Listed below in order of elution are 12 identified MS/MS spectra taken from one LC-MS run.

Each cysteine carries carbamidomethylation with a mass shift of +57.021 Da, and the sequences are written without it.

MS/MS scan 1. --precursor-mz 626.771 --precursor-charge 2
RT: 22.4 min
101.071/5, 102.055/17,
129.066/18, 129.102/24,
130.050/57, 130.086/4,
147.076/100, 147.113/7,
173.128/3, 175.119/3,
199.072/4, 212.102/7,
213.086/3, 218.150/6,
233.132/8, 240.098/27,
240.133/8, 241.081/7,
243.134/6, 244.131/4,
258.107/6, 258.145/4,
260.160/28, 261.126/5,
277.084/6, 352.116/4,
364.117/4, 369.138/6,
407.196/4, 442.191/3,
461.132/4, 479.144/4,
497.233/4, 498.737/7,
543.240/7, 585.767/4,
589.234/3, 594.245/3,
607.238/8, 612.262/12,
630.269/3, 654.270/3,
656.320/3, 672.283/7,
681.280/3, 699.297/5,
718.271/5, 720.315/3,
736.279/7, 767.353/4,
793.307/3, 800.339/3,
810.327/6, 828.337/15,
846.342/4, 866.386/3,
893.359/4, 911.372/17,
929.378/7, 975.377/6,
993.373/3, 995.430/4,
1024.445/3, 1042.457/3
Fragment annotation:
101.071,imm Q
102.055,a1
129.066,y1-H2O
130.050,y1-NH3
147.076,y1
233.132,int(M(+15.99)L-CO)
240.098,b2-H2O
240.133,int(EK-H2O)
241.081,b2-NH3
243.134,y2-NH3
258.107,b2
258.145,int(EK)
260.160,y2
261.126,int(M(+15.99)L)
277.084,int(EM(+15.99))
364.117,int(SEM(+15.99))
369.138,b3-H2O
407.196,y3
479.144,int(DSEM(+15.99))
497.233,b4-H2O
612.262,b5-H2O
630.269,b5
699.297,b6-H2O
828.337,b7-H2O
846.342,b7
866.386,y7
929.378,b8-CH4SO
975.377,b8-H2O
993.373,b8
995.430,y8
1042.457,b9-CH4SO
Proposed peptide: EQEKDSEM(+15.99)LQ
Assignment confidence: secure
Chemical formula: C49H81N13O23S
Precursor neutral mass: 1251.527 Da
Residues whose order the peaks leave open: E1-Q2, K4-D5, S6-E7

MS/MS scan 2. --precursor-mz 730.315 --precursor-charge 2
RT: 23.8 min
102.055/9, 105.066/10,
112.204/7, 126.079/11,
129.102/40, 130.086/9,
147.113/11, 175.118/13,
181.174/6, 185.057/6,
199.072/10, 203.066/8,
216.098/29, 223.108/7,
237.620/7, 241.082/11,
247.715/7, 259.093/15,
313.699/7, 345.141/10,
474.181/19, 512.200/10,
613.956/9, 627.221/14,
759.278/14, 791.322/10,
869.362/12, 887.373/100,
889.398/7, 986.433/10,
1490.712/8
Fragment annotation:
102.055,imm E
129.102,y1-H2O
130.086,y1-NH3
147.113,y1
185.057,int(DS-H2O)
199.072,b2-NH3
203.066,int(DS)
216.098,b2
241.082,int(EE-H2O)
259.093,int(EE)
345.141,b3
474.181,b4
512.200,int(PPDSD)
627.221,int(PPDSDD)
869.362,y8-H2O
887.373,y8
986.433,y9
Proposed peptide: SQEEVPPDSDDNK
Assignment confidence: probable
Chemical formula: C58H90N16O28
Precursor neutral mass: 1458.615 Da
Residues whose order the peaks leave open: S1-Q2, P6-N12

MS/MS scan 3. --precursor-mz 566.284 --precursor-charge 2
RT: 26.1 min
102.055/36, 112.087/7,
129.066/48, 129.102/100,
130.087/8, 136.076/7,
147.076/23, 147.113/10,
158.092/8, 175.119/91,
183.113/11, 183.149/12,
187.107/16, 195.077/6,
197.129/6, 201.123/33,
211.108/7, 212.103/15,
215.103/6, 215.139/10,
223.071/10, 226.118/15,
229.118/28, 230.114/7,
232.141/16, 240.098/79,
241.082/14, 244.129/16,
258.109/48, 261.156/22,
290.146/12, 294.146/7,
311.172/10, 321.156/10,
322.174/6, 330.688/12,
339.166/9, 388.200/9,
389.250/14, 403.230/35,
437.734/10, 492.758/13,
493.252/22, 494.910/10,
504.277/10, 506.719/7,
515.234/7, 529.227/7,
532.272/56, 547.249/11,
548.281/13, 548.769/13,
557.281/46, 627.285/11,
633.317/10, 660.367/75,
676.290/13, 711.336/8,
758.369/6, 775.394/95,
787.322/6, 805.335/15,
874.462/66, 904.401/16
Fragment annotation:
102.055,a1
112.087,imm R-NH3
158.092,y1-NH3
175.119,y1
187.107,int(VD-CO)
201.123,int(LD-CO)
215.103,int(VD)
229.118,int(LD)
230.114,a2
240.098,b2-H2O
241.082,b2-NH3
244.129,int(DK)
258.109,b2
290.146,y2
322.174,y5-NH3²⁺
330.688,y5²⁺
339.166,b3-H2O
388.200,y6²⁺
403.230,y3
437.734,y7²⁺
492.758,y8-H2O²⁺
493.252,y8-NH3²⁺
532.272,y4
557.281,prec-H2O²⁺
660.367,y5
711.336,b6-H2O
758.369,y6-NH3
775.394,y6
874.462,y7
Proposed peptide: EQVDKELDR
Assignment confidence: secure
Chemical formula: C46H78N14O19
Precursor neutral mass: 1130.553 Da
Residues whose order the peaks leave open: E1-Q2

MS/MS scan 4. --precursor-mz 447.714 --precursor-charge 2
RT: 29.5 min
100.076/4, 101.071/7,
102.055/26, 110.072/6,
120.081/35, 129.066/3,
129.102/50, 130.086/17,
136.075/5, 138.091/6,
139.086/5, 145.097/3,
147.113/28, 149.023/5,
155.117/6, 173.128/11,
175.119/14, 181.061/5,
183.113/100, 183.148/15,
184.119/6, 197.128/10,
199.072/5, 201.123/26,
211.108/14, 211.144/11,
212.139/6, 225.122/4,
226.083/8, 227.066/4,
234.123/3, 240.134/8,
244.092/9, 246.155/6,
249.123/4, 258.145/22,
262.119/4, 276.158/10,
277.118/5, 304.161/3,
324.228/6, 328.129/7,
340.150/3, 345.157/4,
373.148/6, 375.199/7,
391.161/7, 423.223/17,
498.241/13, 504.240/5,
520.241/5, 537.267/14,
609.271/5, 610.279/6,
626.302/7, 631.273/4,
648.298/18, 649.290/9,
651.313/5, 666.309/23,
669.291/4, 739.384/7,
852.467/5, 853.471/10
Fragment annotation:
102.055,a1
120.081,imm F
129.102,y1-H2O
130.086,y1-NH3
147.113,y1
201.123,a2
211.108,b2-H2O
258.145,y2-H2O
276.158,y2
340.150,b3-H2O
373.148,int(ENF-H2O)
391.161,int(ENF)
423.223,y3
520.241,y4-NH3
537.267,y4
648.298,y5-H2O
666.309,y5
Proposed peptide: EVENFEK
Assignment confidence: secure
Chemical formula: C39H59N9O15
Precursor neutral mass: 893.413 Da
Residues whose order the peaks leave open: E1-V2
Further peaks fit a co-eluting peptide: M(+15.99)KPILLQGHER (3+, m/z 446.58): y1 175.119, y2 304.161, y4 498.241, y5 626.302, y6 739.384, y7 852.467

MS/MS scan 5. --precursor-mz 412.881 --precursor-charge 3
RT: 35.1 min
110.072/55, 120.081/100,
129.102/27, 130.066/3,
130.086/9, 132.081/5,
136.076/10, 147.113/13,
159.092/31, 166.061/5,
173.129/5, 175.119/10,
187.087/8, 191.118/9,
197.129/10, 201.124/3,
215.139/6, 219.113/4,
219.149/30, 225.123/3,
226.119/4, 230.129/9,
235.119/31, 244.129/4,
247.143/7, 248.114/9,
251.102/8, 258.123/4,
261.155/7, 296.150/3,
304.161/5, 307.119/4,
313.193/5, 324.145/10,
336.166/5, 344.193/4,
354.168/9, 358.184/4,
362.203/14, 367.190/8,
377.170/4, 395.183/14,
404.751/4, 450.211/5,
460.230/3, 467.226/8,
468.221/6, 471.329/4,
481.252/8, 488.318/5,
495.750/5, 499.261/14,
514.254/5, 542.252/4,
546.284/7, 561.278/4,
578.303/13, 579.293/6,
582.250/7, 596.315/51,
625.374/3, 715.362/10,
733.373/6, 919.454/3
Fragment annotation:
110.072,imm H
120.081,imm F
129.102,y1-H2O
130.086,y1-NH3
147.113,y1
159.092,imm W
191.118,int(FA-CO)
219.113,int(FA)
219.149,a2
230.129,int(AW-CO)
235.119,int(HP)
244.129,y2-NH3
247.143,b2
258.123,int(AW)
261.155,y2
296.150,int(WH-CO)
324.145,int(WH)
336.166,int(PHT)
344.193,y3-H2O
358.184,y6-H2O²⁺
362.203,y3
367.190,y6²⁺
395.183,int(AWH)
450.211,int(PHTN)
460.230,y7²⁺
481.252,y4-H2O
495.750,y8²⁺
499.261,y4
542.252,int(FAWH)
578.303,y5-H2O
579.293,y5-NH3
596.315,y5
715.362,y6-H2O
733.373,y6
919.454,y7
Proposed peptide: VFAWHPHTNK
Assignment confidence: secure
Chemical formula: C59H81N17O13
Precursor neutral mass: 1235.621 Da
Residues whose order the peaks leave open: V1-F2

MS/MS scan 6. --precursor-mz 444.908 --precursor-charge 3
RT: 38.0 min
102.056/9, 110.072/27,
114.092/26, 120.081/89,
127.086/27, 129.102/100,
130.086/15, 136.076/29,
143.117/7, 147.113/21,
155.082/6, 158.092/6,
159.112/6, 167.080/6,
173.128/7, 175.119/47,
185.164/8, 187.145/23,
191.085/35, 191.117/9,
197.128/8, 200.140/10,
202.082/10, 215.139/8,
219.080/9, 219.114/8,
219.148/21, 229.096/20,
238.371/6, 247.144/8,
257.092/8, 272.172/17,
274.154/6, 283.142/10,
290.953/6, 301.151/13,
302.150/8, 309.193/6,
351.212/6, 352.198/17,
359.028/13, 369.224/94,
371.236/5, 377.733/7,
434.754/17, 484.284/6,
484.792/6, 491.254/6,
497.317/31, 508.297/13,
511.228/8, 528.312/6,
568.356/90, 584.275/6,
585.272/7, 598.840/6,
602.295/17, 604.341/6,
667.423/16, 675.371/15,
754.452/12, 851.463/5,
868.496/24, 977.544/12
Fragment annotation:
120.081,imm F
155.082,b2-CH4SO
158.092,y1-NH3
175.119,y1
191.085,a2
191.117,int(AF-CO)
200.140,int(AK)
202.082,int(NS)
219.080,b2
219.114,int(AF)
219.148,int(FV-CO)
247.144,int(FV)
272.172,y2
283.142,int(VNS-H2O)
301.151,int(VNS)
302.150,b3-CH4SO
351.212,y3-H2O
352.198,y3-NH3
369.224,y3
377.733,y7²⁺
434.754,y8²⁺
484.284,y9²⁺
497.317,y4
568.356,y5
602.295,b6-CH4SO
667.423,y6
754.452,y7
851.463,y8-NH3
868.496,y8
Proposed peptide: M(+15.99)AFVNSVAKPPR
Assignment confidence: secure
Chemical formula: C59H97N17O16S
Precursor neutral mass: 1331.702 Da
Residues whose order the peaks leave open: M1-A2

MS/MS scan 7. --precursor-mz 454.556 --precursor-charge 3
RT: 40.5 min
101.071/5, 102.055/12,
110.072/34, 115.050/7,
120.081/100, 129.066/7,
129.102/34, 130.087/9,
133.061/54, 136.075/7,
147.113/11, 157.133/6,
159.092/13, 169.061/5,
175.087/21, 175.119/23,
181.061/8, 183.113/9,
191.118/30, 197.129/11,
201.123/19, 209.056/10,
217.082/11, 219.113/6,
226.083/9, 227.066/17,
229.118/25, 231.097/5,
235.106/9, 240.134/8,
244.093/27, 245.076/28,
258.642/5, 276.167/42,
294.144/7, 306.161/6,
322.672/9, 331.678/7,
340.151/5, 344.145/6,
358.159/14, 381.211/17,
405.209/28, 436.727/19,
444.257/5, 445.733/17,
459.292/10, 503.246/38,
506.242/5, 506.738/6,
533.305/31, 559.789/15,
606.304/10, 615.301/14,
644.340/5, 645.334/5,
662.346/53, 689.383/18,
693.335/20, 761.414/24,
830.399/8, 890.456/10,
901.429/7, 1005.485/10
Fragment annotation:
101.071,imm Q
102.055,imm E
175.119,y1
201.123,int(LD-CO)
217.082,int(DE-CO)
226.083,b2-H2O
227.066,b2-NH3
229.118,int(LD)
231.097,int(ET)
244.093,b2
245.076,int(DE)
258.642,y4-NH3²⁺
276.167,y2
322.672,y5-H2O²⁺
331.678,y5²⁺
340.151,b3-NH3
344.145,int(DEV)
358.159,int(LDE)
381.211,y6²⁺
405.209,y3
436.727,y7-H2O²⁺
445.733,y7²⁺
503.246,y8²⁺
533.305,y4
559.789,y9²⁺
615.301,y10-NH3²⁺
644.340,y5-H2O
662.346,y5
761.414,y6
890.456,y7
1005.485,y8
Proposed peptide: DQLDEVEKETR
Assignment confidence: secure
Chemical formula: C55H92N16O24
Precursor neutral mass: 1360.646 Da
Residues whose order the peaks leave open: D1-Q2

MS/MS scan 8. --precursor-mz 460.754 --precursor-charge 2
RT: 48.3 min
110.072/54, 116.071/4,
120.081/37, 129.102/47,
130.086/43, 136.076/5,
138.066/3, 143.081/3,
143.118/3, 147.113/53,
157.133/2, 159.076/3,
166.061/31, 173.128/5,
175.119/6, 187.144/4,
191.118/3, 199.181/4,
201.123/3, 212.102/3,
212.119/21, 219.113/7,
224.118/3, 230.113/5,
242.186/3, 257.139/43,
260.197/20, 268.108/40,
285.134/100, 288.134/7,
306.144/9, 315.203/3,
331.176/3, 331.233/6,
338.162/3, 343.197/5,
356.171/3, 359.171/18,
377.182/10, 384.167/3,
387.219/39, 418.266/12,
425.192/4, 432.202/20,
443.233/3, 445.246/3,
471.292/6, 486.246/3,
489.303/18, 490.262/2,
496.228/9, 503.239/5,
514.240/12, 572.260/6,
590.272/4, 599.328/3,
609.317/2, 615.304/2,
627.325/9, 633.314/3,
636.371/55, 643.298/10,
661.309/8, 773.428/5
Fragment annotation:
110.072,imm H
120.081,imm F
129.102,y1-H2O
130.086,y1-NH3
147.113,y1
159.076,int(AS)
191.118,int(FA-CO)
201.123,y4-NH3²⁺
212.102,int(ASA-H2O)
219.113,int(FA)
230.113,int(ASA)
242.186,y2-H2O
257.139,a2
260.197,y2
285.134,b2
288.134,int(FAS-H2O)
306.144,int(FAS)
331.233,y3
343.197,int(ASAL)
356.171,int(HFA)
377.182,int(FASA)
387.219,y7²⁺
418.266,y4
432.202,b3
471.292,y5-H2O
489.303,y5
503.239,b4
572.260,b5-H2O
590.272,b5
633.314,a6
636.371,y6
643.298,b6-H2O
661.309,b6
773.428,y7
Proposed peptide: FHFASALK
Assignment confidence: secure
Chemical formula: C45H65N11O10
Precursor neutral mass: 919.493 Da
Residues whose order the peaks leave open: none

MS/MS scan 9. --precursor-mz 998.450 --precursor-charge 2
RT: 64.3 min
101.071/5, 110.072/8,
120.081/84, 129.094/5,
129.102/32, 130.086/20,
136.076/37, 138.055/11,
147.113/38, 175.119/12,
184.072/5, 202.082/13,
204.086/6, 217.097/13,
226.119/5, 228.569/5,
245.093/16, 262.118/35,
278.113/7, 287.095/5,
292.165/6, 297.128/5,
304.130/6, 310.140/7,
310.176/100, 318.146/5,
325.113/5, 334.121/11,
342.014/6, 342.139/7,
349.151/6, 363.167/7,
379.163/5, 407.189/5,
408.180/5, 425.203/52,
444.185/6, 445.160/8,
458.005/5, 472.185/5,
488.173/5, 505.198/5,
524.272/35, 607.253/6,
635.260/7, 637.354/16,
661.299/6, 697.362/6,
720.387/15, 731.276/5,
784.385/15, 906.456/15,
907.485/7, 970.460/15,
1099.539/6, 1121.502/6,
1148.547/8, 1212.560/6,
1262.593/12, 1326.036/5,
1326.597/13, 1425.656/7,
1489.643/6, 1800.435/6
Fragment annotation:
101.071,imm Q
120.081,imm F
129.102,y1-H2O
130.086,y1-NH3
136.076,imm Y
147.113,y1
184.072,int(NS-H2O)
202.082,int(NS)
245.093,b2-NH3
262.118,b2
278.113,int(YN)
292.165,y2-H2O
310.176,y2
334.121,int(WM(+15.99))
349.151,b3
379.163,int(TYN)
407.189,y3-H2O
408.180,y3-NH3
425.203,y3
524.272,y4
637.354,y5
720.387,y6-CH4SO
784.385,y6
970.460,y7
1212.560,y9
1326.597,y10
Proposed peptide: FNSGTYNNQWM(+15.99)IVDYK
Assignment confidence: secure
Chemical formula: C90H126N22O28S
Precursor neutral mass: 1994.885 Da
Residues whose order the peaks leave open: F1-N2, G4-Y6, N8-Q9

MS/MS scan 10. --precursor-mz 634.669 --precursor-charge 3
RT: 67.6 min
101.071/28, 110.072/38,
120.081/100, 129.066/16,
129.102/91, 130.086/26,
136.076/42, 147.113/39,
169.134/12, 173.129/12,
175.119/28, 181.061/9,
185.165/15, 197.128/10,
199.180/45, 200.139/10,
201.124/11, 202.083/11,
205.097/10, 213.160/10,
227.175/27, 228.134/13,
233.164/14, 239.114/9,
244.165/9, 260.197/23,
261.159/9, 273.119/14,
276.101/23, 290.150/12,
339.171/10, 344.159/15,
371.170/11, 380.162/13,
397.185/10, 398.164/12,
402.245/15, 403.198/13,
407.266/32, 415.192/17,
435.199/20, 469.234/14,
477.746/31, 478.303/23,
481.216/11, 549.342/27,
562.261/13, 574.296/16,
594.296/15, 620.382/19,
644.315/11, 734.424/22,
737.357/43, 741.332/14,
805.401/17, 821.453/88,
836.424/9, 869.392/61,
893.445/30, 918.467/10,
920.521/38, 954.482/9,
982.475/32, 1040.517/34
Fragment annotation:
101.071,a2
110.072,imm H
120.081,imm F
129.066,b2
129.102,y1-H2O
130.086,y1-NH3
147.113,y1
185.165,int(IV-CO)
200.139,int(NI-CO)
202.083,int(SN)
213.160,int(IV)
228.134,int(NI)
233.164,int(FL-CO)
239.114,int(TH)
260.197,y2
261.159,int(FL)
273.119,int(SNA)
276.101,b3
290.150,int(AAF)
344.159,int(SNAA)
407.266,y3
435.199,b8²⁺
478.303,y4
481.216,int(THQN)
549.342,y5
620.382,y6
734.424,y7
805.401,b8-CH4SO
821.453,y8
869.392,b8
920.521,y9
954.482,a9
982.475,b9
Proposed peptide: GAM(+15.99)ITHQNIVSNAAAFLK
Assignment confidence: secure
Chemical formula: C83H136N24O25S
Precursor neutral mass: 1900.985 Da
Residues whose order the peaks leave open: G1-A2, I4-N8

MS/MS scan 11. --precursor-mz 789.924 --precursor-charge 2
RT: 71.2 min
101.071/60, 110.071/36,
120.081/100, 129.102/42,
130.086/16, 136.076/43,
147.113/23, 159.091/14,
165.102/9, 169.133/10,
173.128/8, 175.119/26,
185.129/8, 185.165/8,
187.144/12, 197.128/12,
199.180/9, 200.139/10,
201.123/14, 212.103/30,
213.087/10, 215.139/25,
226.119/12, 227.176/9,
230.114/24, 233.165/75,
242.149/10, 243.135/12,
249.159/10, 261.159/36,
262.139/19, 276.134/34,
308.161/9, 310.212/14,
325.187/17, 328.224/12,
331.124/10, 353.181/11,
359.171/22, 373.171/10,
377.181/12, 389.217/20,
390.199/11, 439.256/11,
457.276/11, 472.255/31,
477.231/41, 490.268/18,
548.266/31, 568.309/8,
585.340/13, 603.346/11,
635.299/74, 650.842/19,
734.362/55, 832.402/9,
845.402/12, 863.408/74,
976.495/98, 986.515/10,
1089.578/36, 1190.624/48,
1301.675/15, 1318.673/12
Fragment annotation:
101.071,imm Q
120.081,imm F
129.102,y1-H2O
130.086,y1-NH3
147.113,y1
187.144,int(TL-CO)
197.128,int(TL-H2O)
199.180,int(LL-CO)
212.103,int(QT-H2O)
215.139,int(TL)
227.176,int(LL)
230.114,int(QT)
233.165,a2
243.135,int(LE)
261.159,b2
262.139,y2
276.134,int(FQ)
310.212,int(TLL-H2O)
328.224,int(TLL)
331.124,int(SQD)
359.171,y7-NH3²⁺
373.171,y3-NH3
377.181,int(FQT)
389.217,b3
390.199,y3
472.255,b4-H2O
477.231,y4
490.268,b4
548.266,y5
585.340,b5-H2O
603.346,b5
635.299,y6
650.842,y12-H2O²⁺
734.362,y7
845.402,y8-H2O
863.408,y8
976.495,y9
1089.578,y10
1190.624,y11
1318.673,y12
Proposed peptide: IFQTLLEVSASQDK
Assignment confidence: secure
Chemical formula: C70H115N17O24
Precursor neutral mass: 1577.833 Da
Residues whose order the peaks leave open: I1-F2

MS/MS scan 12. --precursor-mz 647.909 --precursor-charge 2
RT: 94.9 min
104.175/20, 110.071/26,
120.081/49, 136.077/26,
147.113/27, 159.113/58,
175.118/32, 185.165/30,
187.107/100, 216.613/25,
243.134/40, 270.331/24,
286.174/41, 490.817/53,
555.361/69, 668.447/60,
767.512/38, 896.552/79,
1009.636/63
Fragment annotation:
159.113,a2
175.118,y1
187.107,b2
243.134,int(LE)
286.174,b3
555.361,y5
668.447,y6
767.512,y7
896.552,y8
1009.636,y9
Proposed peptide: SVVLEVLPLLGR
Assignment confidence: secure
Chemical formula: C60H107N15O16
Precursor neutral mass: 1293.803 Da
Residues whose order the peaks leave open: S1-V2, P8-G11

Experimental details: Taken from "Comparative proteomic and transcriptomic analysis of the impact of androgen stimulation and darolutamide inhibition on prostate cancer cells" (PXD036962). The material is from Homo sapiens. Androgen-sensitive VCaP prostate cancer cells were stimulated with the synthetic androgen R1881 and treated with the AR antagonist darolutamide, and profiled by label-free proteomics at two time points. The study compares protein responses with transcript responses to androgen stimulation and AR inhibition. Recorded for this sample: strain: VCaP; material: prostate cancer cell line. Proteins were proteolysed with trypsin. The spectra come from Q Exactive Plus, and fragmentation was by HCD.